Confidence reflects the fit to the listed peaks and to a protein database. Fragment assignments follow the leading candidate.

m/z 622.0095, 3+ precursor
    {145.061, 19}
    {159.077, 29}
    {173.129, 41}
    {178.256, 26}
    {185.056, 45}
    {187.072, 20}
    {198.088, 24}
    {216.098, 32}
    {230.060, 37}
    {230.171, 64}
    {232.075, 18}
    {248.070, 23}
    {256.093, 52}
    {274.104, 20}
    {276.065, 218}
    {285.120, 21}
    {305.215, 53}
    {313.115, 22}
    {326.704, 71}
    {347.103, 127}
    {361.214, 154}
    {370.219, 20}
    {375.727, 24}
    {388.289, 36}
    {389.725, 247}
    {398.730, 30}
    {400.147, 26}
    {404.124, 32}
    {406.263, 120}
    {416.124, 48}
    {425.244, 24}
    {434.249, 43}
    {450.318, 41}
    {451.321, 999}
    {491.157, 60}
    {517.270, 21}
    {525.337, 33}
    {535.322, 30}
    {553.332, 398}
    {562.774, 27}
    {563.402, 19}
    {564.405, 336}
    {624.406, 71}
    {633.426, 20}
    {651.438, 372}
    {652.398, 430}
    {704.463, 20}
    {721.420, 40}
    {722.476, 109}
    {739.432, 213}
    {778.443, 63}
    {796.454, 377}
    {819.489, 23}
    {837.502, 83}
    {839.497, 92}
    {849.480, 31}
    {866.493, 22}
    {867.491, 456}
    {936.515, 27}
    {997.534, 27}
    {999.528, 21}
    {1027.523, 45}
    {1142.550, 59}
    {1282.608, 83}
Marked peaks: 145.061 (internal SG); 159.077 (internal AS); 187.072 (internal DA); 198.088 (internal SGA-H2O); 216.098 (internal SGA); 232.075 (internal AC[+57.0215]); 248.070 (internal C[+57.0215]D-CO); 256.093 (internal DAS-H2O); 274.104 (internal DAS); 276.065 (internal C[+57.0215]D); 305.215 (tag ion); 347.103 (internal AC[+57.0215]D); 404.124 (internal GAC[+57.0215]D); 406.263 (b(1)+); 451.321 (y(1)+); 525.337 (a(2)+); 535.322 (b(2)-H2O+); 553.332 (b(2)+); 564.405 (y(2)+); 624.406 (a(3)+); 633.426 (y(3)-H2O+); 651.438 (y(3)+); 652.398 (b(3)+); 704.463 (y(4)-H2O+); 721.420 (b(4)-H2O+); 722.476 (y(4)+); 739.432 (b(4)+); 778.443 (b(5)-H2O+); 796.454 (b(5)+); 819.489 (y(5)-H2O+); 837.502 (y(5)+); 839.497 (a(6)+); 849.480 (b(6)-H2O+); 867.491 (b(6)+); 997.534 (y(6)+); 999.528 (a(7)+); 1027.523 (b(7)+); 1142.550 (b(8)+); 1282.608 (b(10)-H2O+)
Candidate: [+304.2071]-TFVSGAC[+57.0215]DASIK[+304.2071]
Confidence: confident, 99%
Mods: a TMTpro tag on the N-terminus, carbamidomethylation on C7 and a TMTpro tag on K12 | Chemical formula: C69[13C]14H136N16[15N]4O25S | Calculated monoisotopic mass: 1863.0057 Da | Precursor error: +0.5 ppm | Matched intensity: 81% | Backbone bonds with an ion: 11 of 11 | Protein: Guanine nucleotide-binding protein G(I)/G(S)/G(T) subunit beta-2 (Gnb2, P62880) | Position in protein: 198-209 | Protein's organism: Mus musculus | Neutral mass: 1863.007 Da

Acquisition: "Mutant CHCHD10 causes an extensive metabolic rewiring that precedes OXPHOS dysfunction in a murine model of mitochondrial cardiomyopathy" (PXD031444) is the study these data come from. Organism of origin: Mus musculus. Experimental condition: material: heart. Protein cleavage by trypsin. Acquisition: HCD on Orbitrap Fusion Lumos.